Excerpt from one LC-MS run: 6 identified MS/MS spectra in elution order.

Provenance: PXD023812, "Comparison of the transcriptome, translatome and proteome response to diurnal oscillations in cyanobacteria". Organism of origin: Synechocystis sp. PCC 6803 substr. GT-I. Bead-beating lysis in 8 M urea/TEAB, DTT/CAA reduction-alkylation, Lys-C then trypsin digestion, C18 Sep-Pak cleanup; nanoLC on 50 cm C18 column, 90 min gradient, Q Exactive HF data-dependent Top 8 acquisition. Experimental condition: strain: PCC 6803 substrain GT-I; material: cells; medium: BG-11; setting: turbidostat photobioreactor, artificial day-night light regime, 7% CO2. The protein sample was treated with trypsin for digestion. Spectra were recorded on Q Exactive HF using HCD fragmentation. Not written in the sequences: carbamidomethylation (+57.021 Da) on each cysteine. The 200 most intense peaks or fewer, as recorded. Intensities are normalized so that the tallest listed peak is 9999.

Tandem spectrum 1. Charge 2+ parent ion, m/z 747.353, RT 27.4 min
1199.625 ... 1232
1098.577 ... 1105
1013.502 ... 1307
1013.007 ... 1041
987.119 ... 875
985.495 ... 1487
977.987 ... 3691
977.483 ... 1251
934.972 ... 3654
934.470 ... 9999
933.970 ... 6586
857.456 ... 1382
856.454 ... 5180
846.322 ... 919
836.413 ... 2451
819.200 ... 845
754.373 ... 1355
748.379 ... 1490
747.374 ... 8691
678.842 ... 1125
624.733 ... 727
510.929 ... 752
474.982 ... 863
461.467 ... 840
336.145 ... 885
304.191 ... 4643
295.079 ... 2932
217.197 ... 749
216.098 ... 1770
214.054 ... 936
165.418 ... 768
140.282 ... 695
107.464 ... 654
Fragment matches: y7+ 856.45, y8+ 985.50, y9+ 1098.58, y10+ 1199.63, b2+ 295.08, y7+ isotope 857.46
Candidate: M[Oxidation]M[Oxidation]TLEPNQEQLK, strong, 90%
Residues the ladder does not order: P6-K12

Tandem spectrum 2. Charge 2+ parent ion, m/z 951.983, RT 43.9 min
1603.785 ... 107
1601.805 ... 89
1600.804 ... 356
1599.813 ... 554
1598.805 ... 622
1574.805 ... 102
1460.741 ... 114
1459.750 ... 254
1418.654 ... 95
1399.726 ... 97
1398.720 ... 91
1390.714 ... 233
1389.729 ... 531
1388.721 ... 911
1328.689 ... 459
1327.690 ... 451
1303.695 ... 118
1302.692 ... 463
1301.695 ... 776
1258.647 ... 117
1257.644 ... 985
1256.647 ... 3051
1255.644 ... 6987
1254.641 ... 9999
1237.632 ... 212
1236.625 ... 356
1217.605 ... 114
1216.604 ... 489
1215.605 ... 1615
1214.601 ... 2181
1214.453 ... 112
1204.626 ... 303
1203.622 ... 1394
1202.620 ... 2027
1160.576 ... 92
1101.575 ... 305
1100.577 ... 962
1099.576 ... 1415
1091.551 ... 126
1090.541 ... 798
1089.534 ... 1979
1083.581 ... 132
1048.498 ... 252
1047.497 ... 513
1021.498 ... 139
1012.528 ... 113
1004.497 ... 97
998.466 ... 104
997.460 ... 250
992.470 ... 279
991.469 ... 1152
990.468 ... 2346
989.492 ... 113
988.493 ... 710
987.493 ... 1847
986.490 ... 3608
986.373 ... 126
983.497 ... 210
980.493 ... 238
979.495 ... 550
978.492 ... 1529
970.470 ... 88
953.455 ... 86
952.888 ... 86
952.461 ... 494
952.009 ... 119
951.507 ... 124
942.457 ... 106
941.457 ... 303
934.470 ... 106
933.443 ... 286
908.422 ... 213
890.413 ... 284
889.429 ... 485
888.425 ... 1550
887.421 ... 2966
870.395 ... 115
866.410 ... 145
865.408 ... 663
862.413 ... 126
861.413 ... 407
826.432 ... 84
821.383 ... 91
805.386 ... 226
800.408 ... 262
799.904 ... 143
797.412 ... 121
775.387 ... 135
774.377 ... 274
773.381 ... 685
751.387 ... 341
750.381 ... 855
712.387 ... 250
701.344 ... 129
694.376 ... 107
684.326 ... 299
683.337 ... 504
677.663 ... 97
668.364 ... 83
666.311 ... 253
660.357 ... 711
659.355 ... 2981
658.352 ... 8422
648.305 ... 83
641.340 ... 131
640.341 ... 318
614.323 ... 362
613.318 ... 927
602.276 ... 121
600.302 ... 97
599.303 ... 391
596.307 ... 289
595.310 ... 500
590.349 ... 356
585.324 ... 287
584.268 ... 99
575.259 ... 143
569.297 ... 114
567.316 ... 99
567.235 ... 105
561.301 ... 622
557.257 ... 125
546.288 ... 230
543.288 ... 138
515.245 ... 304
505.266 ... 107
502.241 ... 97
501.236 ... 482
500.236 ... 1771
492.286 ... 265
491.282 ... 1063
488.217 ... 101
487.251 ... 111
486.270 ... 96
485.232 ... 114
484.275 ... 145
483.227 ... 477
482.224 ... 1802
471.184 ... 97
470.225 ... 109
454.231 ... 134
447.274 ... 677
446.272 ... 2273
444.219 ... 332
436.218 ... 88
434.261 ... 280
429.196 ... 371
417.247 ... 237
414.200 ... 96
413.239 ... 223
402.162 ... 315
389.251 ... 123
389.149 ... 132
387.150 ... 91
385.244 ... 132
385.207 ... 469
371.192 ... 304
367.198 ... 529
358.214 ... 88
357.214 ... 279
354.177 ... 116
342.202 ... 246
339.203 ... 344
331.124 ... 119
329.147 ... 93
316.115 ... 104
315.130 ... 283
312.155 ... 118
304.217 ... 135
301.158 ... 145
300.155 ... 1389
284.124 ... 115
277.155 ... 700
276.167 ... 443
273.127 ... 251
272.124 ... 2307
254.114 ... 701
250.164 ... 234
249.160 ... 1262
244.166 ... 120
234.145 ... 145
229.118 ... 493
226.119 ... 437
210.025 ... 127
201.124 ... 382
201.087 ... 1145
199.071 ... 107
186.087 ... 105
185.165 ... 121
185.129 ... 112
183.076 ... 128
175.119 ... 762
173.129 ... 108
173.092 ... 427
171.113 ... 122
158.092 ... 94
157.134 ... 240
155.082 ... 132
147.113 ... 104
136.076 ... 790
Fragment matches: y1+ 175.12, y3+ 417.25, y4+ 546.29, y6+ 805.39, y7+ 933.44, y8+ 990.47, y9+ 1089.53, y10+ 1202.62, y11+ 1301.70, y12+ 1388.72, y13+ 1459.75, b2+ 201.12, b5+ 515.25, b6+ 602.28, b7+ 701.34, y1-NH3+ 158.09, b3-H2O+ 312.16, b6-H2O+ 584.27, b7-H2O+ 683.34, b7-NH3+ 684.33, b8-NH3+ 797.41, a2+ 173.13, a5+ 487.25, y8+ isotope 991.47, y8+ 2nd isotope 992.47, y9+ isotope 1090.54, y9+ 2nd isotope 1091.55, y10+ isotope 1203.62, y10+ 2nd isotope 1204.63, y11+ isotope 1302.69, y11+ 2nd isotope 1303.70, y12+ isotope 1389.73
Candidate: LSENASVIVGQCVELER, very strong, 99%
Residues the ladder does not order: L1-S2, E3-N4, C12-V13, L15-E16

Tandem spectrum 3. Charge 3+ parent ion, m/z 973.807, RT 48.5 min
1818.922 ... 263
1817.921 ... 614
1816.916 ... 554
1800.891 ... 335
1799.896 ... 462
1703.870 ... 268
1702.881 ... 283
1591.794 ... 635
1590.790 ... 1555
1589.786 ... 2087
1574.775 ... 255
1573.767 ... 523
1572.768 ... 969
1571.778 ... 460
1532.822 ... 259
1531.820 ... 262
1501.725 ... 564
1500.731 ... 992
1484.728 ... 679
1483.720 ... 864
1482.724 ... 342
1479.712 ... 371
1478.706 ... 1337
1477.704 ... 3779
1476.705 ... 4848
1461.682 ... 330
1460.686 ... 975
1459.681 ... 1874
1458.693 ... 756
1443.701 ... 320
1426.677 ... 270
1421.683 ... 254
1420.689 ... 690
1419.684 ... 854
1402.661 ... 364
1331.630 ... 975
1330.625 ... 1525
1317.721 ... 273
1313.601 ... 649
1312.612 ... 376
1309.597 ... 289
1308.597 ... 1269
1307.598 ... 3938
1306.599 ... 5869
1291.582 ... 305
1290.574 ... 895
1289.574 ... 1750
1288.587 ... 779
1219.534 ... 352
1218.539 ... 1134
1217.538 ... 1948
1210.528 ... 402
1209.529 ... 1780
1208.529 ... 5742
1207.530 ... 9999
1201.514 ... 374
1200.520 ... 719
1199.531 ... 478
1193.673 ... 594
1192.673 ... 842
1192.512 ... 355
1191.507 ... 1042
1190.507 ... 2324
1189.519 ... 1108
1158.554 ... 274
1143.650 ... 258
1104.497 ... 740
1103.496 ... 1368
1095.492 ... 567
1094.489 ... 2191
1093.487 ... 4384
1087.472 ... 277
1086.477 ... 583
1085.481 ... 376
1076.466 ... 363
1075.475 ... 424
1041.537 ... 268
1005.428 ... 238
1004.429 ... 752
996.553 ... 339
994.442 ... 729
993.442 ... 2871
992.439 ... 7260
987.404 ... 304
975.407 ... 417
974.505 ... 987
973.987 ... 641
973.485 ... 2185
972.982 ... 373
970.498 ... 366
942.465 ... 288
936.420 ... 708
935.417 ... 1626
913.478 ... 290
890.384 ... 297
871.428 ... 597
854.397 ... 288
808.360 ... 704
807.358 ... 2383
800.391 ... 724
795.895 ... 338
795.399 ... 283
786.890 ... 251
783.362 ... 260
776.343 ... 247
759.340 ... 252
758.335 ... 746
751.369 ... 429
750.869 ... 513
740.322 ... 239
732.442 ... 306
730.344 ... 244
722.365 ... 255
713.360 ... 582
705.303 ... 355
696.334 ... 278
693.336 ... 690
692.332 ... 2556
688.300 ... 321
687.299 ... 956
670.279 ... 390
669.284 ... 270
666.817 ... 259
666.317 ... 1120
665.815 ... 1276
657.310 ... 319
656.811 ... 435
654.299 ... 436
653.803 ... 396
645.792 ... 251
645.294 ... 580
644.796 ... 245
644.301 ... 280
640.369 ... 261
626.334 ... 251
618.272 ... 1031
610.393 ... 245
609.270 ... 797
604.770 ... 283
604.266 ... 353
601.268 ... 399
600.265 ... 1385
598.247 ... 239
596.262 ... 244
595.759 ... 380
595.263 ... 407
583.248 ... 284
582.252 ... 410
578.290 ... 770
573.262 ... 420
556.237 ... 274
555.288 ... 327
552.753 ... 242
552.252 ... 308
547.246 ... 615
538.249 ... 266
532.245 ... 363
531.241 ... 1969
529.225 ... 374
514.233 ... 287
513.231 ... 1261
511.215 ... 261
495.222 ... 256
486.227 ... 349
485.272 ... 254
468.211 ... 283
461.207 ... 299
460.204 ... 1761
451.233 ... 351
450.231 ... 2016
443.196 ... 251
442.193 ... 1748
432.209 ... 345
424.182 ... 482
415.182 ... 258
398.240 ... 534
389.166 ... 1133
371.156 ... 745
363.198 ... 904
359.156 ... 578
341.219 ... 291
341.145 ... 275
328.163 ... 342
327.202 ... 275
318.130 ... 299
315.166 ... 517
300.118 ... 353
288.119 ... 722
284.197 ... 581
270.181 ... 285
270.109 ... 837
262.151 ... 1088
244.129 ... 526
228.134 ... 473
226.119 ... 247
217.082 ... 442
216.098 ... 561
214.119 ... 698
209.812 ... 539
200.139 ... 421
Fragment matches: y2+ 262.15, y3+ 363.20, y4+ 450.23, y5+ 578.29, y6+ 692.33, y7+ 807.36, y8+ 935.42, y8++ 468.21, y9+ 992.44, y10+ 1093.49, y10++ 547.25, y11+ 1207.53, y11++ 604.27, y12+ 1306.60, y12++ 653.80, y13+ 1419.68, y14+ 1476.71, y15+ 1589.79, y15++ 795.40, y16+ 1702.88, y17+ 1816.92, b3+ 288.12, b4+ 389.17, b5+ 460.20, b6+ 531.24, b7+ 618.27, b8+ 705.30, b9+ 776.34, b10+ 890.38, b11+ 1004.43, b12+ 1103.50, b13+ 1217.54, b14+ 1330.63, b15+ 1443.70, b16+ 1500.73, y9-NH3+ 975.41, y10-H2O+ 1075.48, y10-NH3+ 1076.47, y11-H2O+ 1189.52, y11-NH3+ 1190.51, y11-H2O++ 595.26, y12-H2O+ 1288.59, y12-NH3+ 1289.57, y12-NH3++ 645.29, y13-NH3+ 1402.66, y14-H2O+ 1458.69, y14-NH3+ 1459.68, y14-NH3++ 730.34, y15-H2O+ 1571.78, y15-NH3+ 1572.77, y15-NH3++ 786.89, y17-NH3+ 1799.90, b3-H2O+ 270.11, b4-H2O+ 371.16, b5-H2O+ 442.19, b6-H2O+ 513.23, b7-H2O+ 600.27, b8-H2O+ 687.30, b9-H2O+ 758.34, b11-NH3+ 987.40, b12-H2O+ 1085.48, b12-NH3+ 1086.48, b13-H2O+ 1199.53, b13-NH3+ 1200.52, b14-H2O+ 1312.61, b14-NH3+ 1313.60, b15-NH3+ 1426.68, b16-H2O+ 1482.72, a5+ 432.21, internal NI-CO 200.14, internal NV 214.12, internal NT 216.10, internal TD 217.08, internal TAA-H2O 226.12, internal NI 228.13, internal TAA 244.13, internal GIV 270.18, internal ILG 284.20, internal TDT-H2O 300.12, internal VNT 315.17, internal TDT 318.13, internal VNI 327.20, internal NNV 328.16, internal NIL 341.22, internal DTAA 359.16, internal NILG 398.24, b5-H2O+ isotope 443.20, y4+ isotope 451.23, b5+ isotope 461.21, b6-H2O+ isotope 514.23, b6+ isotope 532.25, b7-H2O+ isotope 601.27, y11++ isotope 604.77, y12-NH3++ isotope 645.79, y12++ isotope 654.30, b8-H2O+ isotope 688.30, y6+ isotope 693.34, b9-H2O+ isotope 759.34, y15++ isotope 795.90, y7+ isotope 808.36, y8+ isotope 936.42, y9+ isotope 993.44, y9+ 2nd isotope 994.44, b11+ isotope 1005.43, b12-NH3+ isotope 1087.47, y10+ isotope 1094.49, y10+ 2nd isotope 1095.49, b12+ isotope 1104.50, y11-NH3+ isotope 1191.51, y11-NH3+ 2nd isotope 1192.51, b13-NH3+ isotope 1201.51, y11+ isotope 1208.53, y11+ 2nd isotope 1209.53, y11+ 3rd isotope 1210.53, b13+ isotope 1218.54, b13+ 2nd isotope 1219.53, y12-NH3+ isotope 1290.57, y12-NH3+ 2nd isotope 1291.58, y12+ isotope 1307.60, y12+ 2nd isotope 1308.60, y12+ 3rd isotope 1309.60, b14+ isotope 1331.63, y13+ isotope 1420.69, y13+ 2nd isotope 1421.68, y14-NH3+ isotope 1460.69, y14-NH3+ 2nd isotope 1461.68, y14+ isotope 1477.70, y14+ 2nd isotope 1478.71, y14+ 3rd isotope 1479.71, b16+ isotope 1501.73, y15-NH3+ isotope 1573.77, y15-NH3+ 2nd isotope 1574.78, y15+ isotope 1590.79, y15+ 2nd isotope 1591.79, y17-NH3+ isotope 1800.89, y17+ isotope 1817.92, y17+ 2nd isotope 1818.92
Candidate: ATDTAASSANNVNILGIVNTGQDNQSTSR, very strong, 99%
Residues the ladder does not order: A1-D3, S28-R29
Probably mixed in: ATQNPNQPVTYPIFTVR, 2+, precursor 973.51. Ions: y6+ 732.44, y8+ 996.55, y10+ 1192.67, y13+ 1531.82

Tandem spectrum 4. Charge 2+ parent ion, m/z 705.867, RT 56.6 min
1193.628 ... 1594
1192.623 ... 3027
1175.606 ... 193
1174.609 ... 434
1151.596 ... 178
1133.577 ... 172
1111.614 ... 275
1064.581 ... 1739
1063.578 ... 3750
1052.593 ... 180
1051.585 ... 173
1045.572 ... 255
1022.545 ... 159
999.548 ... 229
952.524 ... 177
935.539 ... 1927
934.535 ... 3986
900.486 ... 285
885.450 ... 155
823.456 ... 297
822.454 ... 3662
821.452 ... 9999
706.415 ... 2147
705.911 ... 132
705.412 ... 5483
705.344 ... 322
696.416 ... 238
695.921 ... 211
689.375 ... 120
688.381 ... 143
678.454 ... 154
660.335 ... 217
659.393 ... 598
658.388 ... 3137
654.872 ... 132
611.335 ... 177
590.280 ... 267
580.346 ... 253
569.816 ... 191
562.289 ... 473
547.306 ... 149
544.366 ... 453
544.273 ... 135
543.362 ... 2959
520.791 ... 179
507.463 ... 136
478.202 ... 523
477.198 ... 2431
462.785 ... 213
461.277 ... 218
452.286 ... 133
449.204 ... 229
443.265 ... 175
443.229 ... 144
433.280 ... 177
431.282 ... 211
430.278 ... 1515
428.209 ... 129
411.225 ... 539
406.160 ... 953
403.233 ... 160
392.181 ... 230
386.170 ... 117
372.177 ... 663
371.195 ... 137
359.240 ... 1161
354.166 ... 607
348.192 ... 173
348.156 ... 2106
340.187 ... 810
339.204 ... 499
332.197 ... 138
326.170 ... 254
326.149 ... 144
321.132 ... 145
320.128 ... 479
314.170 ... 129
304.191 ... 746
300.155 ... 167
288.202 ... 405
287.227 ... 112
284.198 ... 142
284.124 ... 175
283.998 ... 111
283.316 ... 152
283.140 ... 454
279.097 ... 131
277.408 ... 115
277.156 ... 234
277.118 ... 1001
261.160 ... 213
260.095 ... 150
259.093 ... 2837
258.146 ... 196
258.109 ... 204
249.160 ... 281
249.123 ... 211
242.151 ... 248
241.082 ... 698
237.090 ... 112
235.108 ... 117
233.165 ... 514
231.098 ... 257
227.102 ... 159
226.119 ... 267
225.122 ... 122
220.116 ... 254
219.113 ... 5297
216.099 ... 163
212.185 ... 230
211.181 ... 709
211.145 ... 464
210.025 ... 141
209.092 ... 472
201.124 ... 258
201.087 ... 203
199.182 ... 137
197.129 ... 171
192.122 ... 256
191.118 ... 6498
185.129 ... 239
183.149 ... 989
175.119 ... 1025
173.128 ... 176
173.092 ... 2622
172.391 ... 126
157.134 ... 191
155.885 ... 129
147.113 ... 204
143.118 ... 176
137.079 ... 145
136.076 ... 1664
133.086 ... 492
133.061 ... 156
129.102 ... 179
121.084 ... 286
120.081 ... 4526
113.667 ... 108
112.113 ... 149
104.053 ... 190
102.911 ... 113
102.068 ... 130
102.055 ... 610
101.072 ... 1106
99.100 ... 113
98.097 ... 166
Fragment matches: y1+ 175.12, y2+ 288.20, y3+ 359.24, y4+ 430.28, y5+ 543.36, y6+ 658.39, y7+ 821.45, y7++ 411.23, y8+ 934.54, y9+ 1063.58, y10+ 1192.62, b2+ 219.11, b3+ 348.16, b4+ 477.20, b5+ 590.28, y9-H2O+ 1045.57, y10-H2O+ 1174.61, a2+ 191.12, a4+ 449.20, a5+ 562.29, internal IA-CO 157.13, internal IA 185.13, internal EE-CO 231.10, internal EE-H2O 241.08, internal FE-CO 249.12, internal IY-CO 249.16, internal EE 259.09, internal FE 277.12, internal IY 277.16, internal YD 279.10, internal DIA 300.16, internal EEI-H2O 354.17, internal DIAA 371.20, internal EEI 372.18, internal IYD 392.18, internal FEE 406.16, imm E 102.06, imm F 120.08, imm Y 136.08, imm F isotope 121.08, imm Y isotope 137.08, a2+ isotope 192.12, b2+ isotope 220.12, internal EE isotope 260.10, y4+ isotope 431.28, b4+ isotope 478.20, y5+ isotope 544.37, y6+ isotope 659.39, y7+ isotope 822.45, y7+ 2nd isotope 823.46, y8+ isotope 935.54, y9+ isotope 1064.58, y10-H2O+ isotope 1175.61, y10+ isotope 1193.63
Candidate: AFEEIYDIAALR, very strong, 99%
Residues the ladder does not order: A1-F2

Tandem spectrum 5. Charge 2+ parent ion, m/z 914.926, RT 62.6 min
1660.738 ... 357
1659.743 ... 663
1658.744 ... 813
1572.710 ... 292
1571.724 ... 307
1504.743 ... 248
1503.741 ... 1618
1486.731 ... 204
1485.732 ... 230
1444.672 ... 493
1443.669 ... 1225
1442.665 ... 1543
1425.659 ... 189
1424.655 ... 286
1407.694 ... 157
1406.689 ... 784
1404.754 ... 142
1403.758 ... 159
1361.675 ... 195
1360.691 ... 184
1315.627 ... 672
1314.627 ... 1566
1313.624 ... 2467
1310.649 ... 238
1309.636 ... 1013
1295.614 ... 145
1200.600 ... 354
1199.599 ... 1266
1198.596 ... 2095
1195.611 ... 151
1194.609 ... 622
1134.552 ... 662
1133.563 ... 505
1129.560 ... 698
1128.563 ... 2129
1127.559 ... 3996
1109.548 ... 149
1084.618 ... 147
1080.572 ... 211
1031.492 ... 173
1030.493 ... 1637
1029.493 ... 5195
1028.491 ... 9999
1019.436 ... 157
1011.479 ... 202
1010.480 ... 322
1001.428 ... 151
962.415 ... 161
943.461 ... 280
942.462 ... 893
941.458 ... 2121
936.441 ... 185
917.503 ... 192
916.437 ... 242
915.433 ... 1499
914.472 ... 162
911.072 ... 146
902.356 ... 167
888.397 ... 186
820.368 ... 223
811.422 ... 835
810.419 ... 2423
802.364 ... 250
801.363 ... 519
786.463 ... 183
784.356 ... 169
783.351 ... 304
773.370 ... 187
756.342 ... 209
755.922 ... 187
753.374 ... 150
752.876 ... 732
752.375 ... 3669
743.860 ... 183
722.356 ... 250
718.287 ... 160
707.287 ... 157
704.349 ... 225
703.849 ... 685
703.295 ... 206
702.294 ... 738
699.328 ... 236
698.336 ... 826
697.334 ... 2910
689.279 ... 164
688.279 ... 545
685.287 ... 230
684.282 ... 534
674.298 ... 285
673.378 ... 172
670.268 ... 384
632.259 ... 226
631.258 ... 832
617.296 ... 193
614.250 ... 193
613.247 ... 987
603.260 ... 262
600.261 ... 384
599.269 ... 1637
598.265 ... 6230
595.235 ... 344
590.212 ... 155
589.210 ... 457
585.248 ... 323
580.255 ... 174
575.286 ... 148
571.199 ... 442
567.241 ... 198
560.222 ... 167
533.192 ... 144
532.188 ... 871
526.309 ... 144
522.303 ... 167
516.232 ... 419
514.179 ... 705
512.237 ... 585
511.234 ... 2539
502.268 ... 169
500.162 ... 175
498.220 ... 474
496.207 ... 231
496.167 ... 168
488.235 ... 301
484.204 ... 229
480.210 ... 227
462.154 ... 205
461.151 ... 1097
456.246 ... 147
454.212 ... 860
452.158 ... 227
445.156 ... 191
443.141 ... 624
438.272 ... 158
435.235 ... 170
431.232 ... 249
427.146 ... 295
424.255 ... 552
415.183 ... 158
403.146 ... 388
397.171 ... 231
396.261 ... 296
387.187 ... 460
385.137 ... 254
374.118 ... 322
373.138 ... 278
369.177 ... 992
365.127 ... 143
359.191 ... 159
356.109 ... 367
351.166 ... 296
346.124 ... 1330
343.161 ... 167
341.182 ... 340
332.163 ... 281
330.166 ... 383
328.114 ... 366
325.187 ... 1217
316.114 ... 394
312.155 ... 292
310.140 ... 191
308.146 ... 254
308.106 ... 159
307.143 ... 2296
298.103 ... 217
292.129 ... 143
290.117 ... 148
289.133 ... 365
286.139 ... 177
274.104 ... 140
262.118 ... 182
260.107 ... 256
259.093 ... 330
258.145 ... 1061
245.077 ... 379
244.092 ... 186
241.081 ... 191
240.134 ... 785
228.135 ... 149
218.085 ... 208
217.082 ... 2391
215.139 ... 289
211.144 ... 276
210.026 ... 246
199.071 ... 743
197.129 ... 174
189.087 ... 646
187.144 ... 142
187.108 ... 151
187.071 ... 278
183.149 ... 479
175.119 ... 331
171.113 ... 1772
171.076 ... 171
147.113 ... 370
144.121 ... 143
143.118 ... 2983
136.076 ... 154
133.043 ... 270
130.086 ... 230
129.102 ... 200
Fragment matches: y1+ 147.11, y2+ 307.14, y3+ 454.21, y4+ 511.23, y5+ 598.27, y6+ 697.33, y7+ 810.42, y8+ 941.46, y9+ 1028.49, y10+ 1127.56, y11+ 1198.60, y12+ 1313.62, y13+ 1442.67, y15+ 1658.74, b2+ 171.11, b3+ 258.15, b4+ 387.19, b5+ 516.23, b6+ 631.26, b7+ 702.29, b8+ 801.36, b9+ 888.40, b10+ 1019.44, y1-H2O+ 129.10, y1-NH3+ 130.09, y2-H2O+ 289.13, y2-NH3+ 290.12, y5-H2O+ 580.26, y9-H2O+ 1010.48, y10-H2O+ 1109.55, y12-H2O+ 1295.61, y13-H2O+ 1424.66, b3-H2O+ 240.13, b4-H2O+ 369.18, b5-H2O+ 498.22, b6-H2O+ 613.25, b7-H2O+ 684.28, b8-H2O+ 783.35, b10-H2O+ 1001.43, a2+ 143.12, a4+ 359.19, a5+ 488.24, a6+ 603.26, a7+ 674.30, a8+ 773.37, internal DA 187.07, internal VS 187.11, internal SE-CO 189.09, internal SE-H2O 199.07, internal SE 217.08, internal EE-H2O 241.08, internal ED 245.08, internal EE 259.09, internal DAV 286.14, internal SGF 292.13, internal EDA-H2O 298.10, internal FC 308.11, internal ISE-H2O 312.16, internal EDA 316.11, internal SEE-H2O 328.11, internal ISE 330.17, internal SML 332.16, internal SEE 346.12, internal EED-H2O 356.11, internal GFC 365.13, internal EED 374.12, internal EDAV 415.18, internal VSML 431.23, internal EEDA 445.16, internal SGFC 452.16, internal SEED 461.15, imm C(cam) 133.04, a2+ isotope 144.12, internal SE isotope 218.09, y2+ isotope 308.15, internal SEED isotope 462.15, y4+ isotope 512.24, y5+ isotope 599.27, b6-H2O+ isotope 614.25, b6+ isotope 632.26, b7-H2O+ isotope 685.29, y6+ isotope 698.34, b7+ isotope 703.30, b8-H2O+ isotope 784.36, b8+ isotope 802.36, y7+ isotope 811.42, y8+ isotope 942.46, y8+ 2nd isotope 943.46, y9-H2O+ isotope 1011.48, y9+ isotope 1029.49, y9+ 2nd isotope 1030.49, y9+ 3rd isotope 1031.49, y10+ isotope 1128.56, y10+ 2nd isotope 1129.56, y11+ isotope 1199.60, y11+ 2nd isotope 1200.60, y12+ isotope 1314.63, y12+ 2nd isotope 1315.63, y13-H2O+ isotope 1425.66, y13+ isotope 1443.67, y13+ 2nd isotope 1444.67, y15+ isotope 1659.74, y15+ 2nd isotope 1660.74
Candidate: GISEEDAVSMLVSGFCK, very strong, 99%
Residues the ladder does not order: G1-I2

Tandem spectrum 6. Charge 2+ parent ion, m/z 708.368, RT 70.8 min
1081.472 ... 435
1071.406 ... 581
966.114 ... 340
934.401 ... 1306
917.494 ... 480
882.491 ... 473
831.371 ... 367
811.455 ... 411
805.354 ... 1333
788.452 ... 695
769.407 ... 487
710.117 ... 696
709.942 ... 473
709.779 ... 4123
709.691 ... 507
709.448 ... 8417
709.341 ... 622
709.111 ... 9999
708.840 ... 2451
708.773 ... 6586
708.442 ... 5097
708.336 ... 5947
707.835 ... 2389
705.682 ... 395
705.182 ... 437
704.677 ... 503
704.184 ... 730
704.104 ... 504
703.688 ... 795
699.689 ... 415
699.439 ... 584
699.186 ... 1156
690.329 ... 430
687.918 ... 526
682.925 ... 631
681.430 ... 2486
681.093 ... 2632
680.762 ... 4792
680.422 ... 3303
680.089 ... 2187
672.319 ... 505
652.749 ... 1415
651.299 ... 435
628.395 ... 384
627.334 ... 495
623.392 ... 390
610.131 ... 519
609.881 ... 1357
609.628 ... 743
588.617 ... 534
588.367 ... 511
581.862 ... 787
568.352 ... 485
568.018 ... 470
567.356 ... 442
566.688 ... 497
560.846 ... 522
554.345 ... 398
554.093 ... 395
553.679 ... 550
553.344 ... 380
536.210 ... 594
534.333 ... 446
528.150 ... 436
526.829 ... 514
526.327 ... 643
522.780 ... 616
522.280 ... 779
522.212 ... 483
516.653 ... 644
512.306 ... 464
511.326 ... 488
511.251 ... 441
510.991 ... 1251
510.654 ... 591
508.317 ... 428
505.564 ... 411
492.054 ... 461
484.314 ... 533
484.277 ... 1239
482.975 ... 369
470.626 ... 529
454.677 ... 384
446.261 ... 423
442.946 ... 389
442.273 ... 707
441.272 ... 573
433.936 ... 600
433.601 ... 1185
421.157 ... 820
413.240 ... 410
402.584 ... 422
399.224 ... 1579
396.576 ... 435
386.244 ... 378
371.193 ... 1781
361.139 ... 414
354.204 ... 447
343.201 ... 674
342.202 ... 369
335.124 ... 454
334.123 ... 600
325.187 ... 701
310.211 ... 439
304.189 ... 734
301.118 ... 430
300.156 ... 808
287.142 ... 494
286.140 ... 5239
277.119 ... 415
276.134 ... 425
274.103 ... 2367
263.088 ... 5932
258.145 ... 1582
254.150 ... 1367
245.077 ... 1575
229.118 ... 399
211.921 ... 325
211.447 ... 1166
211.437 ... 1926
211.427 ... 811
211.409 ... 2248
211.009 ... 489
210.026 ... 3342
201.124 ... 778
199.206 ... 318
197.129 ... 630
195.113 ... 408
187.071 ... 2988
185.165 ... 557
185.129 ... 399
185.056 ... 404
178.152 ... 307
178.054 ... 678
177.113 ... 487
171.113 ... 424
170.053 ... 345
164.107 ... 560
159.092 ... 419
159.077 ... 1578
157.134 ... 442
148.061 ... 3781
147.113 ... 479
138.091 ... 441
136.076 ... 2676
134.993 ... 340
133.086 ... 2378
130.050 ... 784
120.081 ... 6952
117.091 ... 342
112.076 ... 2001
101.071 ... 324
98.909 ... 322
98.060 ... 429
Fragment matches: y1+ 148.06, y2+ 263.09, y3+ 334.12, y4+ 421.16, b2+ 187.07, b3+ 286.14, b4+ 399.22, b5+ 512.31, b6+ 627.33, b8+ 811.46, b9+ 882.49, y1-H2O+ 130.05, y2-H2O+ 245.08, a2+ 159.08, a3+ 258.15, a5+ 484.31, internal SAD 274.10, internal DLA 300.16, internal EVL 342.20, internal AALS 343.20, internal DLAA 371.19, internal LDLA 413.24, internal VLLD 441.27, b3+ isotope 287.14
Candidate: GEVLLDLAALSADE, very strong, 99%
Residues the ladder does not order: G1-E2, L7-A8